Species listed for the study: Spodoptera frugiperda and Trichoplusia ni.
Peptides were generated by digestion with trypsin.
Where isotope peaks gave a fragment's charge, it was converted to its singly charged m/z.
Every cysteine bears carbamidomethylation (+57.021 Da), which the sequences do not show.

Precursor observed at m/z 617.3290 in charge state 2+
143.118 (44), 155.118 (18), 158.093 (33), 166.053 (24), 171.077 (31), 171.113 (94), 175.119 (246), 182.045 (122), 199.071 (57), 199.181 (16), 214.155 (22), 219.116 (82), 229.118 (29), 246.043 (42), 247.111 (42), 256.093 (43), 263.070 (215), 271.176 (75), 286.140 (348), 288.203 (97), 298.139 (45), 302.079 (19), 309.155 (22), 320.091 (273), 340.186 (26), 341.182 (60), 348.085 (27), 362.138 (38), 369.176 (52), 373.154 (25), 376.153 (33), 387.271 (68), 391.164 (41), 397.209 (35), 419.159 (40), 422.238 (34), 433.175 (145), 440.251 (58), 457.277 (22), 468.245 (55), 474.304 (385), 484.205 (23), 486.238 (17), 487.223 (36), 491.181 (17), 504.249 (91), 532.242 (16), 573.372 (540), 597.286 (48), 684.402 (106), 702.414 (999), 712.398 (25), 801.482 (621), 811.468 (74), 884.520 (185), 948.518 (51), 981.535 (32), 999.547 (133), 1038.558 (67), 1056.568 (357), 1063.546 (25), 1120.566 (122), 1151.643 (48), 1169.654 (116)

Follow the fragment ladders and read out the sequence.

At charge 2+, a precursor m/z of 617.3290 gives a neutral mass of 1232.643 Da.

y ladder as read from the C-terminus, with water plus a proton (19.018) as the base:
y1 175.119: +156.101 = R
y2 288.203: +113.084 = L/I
y3 387.271: +99.068 = V
y4 474.304: +87.033 = S
y5 573.372: +99.068 = V
y6 702.414: +129.042 = E
y7 801.482: +99.068 = V
y8 948.518: +147.036 = M(+15.99)
y9 1063.546: +115.028 = D
y10 1120.566: +57.020 = G
Step from the last y ion to MH+: 113.08 = L/I

b series, reading in from the N-terminus, initial value a proton (1.007):
b2 171.113: +170.106 = a gap, perhaps A + V, or G + L/I
b3 286.140: +115.027 = D
b4 433.175: +147.035 = M(+15.99)
b5 532.242: +99.067 = V

The peptide LGDM[Oxidation]VEVSVLR is the match, with a theoretical mass of 1232.643 Da. Telling L from I takes more than these masses.

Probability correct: 99%
Ions assigned:
m/z 143.12: a2
m/z 158.09: y1-NH3
m/z 171.11: b2
m/z 175.12: y1
m/z 219.12: M[Oxidation]V-CO internal
m/z 229.12: VE internal
m/z 247.11: M[Oxidation]V internal
m/z 263.07: DM[Oxidation] internal
m/z 271.18: y2-NH3
m/z 286.14: b3
m/z 288.20: y2
m/z 320.09: GDM[Oxidation] internal
m/z 362.14: DM[Oxidation]V internal
m/z 369.18: b4-CH4SO
m/z 376.15: M[Oxidation]VE internal
m/z 387.27: y3
m/z 419.16: GDM[Oxidation]V internal
m/z 433.18: b4
m/z 457.28: y4-NH3
m/z 468.25: b5-CH4SO
m/z 474.30: y4
m/z 491.18: DM[Oxidation]VE internal
m/z 504.25: a5
m/z 532.24: b5
m/z 573.37: y5
m/z 597.29: b6-CH4SO
m/z 684.40: y6-H2O
m/z 702.41: y6
m/z 801.48: y7
m/z 884.52: y8-CH4SO
m/z 948.52: y8
m/z 999.55: y9-CH4SO
m/z 1056.57: y10-CH4SO
m/z 1063.55: y9
m/z 1120.57: y10